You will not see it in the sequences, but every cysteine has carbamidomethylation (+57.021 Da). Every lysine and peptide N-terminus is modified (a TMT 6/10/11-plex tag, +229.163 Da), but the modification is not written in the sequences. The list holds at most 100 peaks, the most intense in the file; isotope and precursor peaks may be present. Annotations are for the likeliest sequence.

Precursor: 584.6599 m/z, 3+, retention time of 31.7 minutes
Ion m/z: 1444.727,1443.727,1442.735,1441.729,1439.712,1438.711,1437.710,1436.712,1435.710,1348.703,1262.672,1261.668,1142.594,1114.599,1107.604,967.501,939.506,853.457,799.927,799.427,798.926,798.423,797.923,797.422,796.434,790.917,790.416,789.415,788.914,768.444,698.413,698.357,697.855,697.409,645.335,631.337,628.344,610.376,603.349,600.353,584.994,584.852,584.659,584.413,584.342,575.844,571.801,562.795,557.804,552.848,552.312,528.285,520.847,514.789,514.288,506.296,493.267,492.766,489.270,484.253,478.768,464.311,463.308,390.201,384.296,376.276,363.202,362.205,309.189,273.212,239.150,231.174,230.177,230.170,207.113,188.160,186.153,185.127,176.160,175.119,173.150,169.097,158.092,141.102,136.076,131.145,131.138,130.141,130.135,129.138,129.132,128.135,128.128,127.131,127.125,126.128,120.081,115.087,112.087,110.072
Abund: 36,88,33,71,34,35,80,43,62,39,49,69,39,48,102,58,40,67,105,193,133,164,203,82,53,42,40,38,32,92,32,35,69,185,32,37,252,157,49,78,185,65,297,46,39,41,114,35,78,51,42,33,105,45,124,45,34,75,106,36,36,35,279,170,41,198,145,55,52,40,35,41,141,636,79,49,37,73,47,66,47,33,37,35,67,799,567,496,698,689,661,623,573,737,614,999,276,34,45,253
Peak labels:
m/z 376.276: y1 +K
m/z 463.308: y2 +S
m/z 610.376: y3 +F
m/z 697.409: y4 +S
m/z 768.444: y5 +A
m/z 939.506: y7 +GN
m/z 1107.604: y9 +PA
m/z 390.201: b1 +C
m/z 489.270: b2 +V
m/z 492.766: b7^2+
m/z 528.285: b8^2+ +A
m/z 1142.594: b9 +S
m/z 571.801: b9^2+
m/z 645.335: b10^2+ +F
m/z 628.344: b3-NH3
m/z 363.202: b4-NH3^2+
m/z 796.434: b5-NH3
m/z 853.457: b6-NH3
m/z 967.501: b7-NH3
m/z 484.253: b7-NH3^2+
m/z 562.795: b9-H2O^2+
m/z 362.205: a1
m/z 1114.599: a9
m/z 584.659: precursor^3+
m/z 112.087: immonium R-NH3
m/z 120.081: immonium F
m/z 230.170: intact tag
m/z 126.128: tag reporter
m/z 127.125: tag reporter
m/z 127.131: tag reporter
m/z 128.128: tag reporter
m/z 128.135: tag reporter
m/z 129.132: tag reporter
m/z 129.138: tag reporter
m/z 130.135: tag reporter
m/z 130.141: tag reporter
m/z 131.138: tag reporter
m/z 131.145: tag reporter
m/z 231.174: intact tag 13C
m/z 464.311: y2 13C
m/z 493.267: b7^2+ 13C
m/z 584.994: precursor^3+ 13C
m/z 698.413: y4 13C
Peptide candidates:
1. CVRPAGNASFSK [0.99]
Molecular formula: C70[13C]8H128N20[15N]2O21S; Matched intensity: 75%; Bond coverage: 9 of 11; Protein match: Histone deacetylase complex subunit SAP30L (SAP30L, Q9HAJ7); Protein positions: 38-49; Measured neutral mass: 1750.958 Da; Order taken from the database: P4-A5, G6-N7

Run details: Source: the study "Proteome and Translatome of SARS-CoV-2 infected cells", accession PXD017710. Organism(s): Homo sapiens. Sample details: run type: fraction series; material: cells; fraction: 7. Proteolysis was carried out with trypsin. The fragmentation method was HCD, and the measurements were made on Q Exactive HF.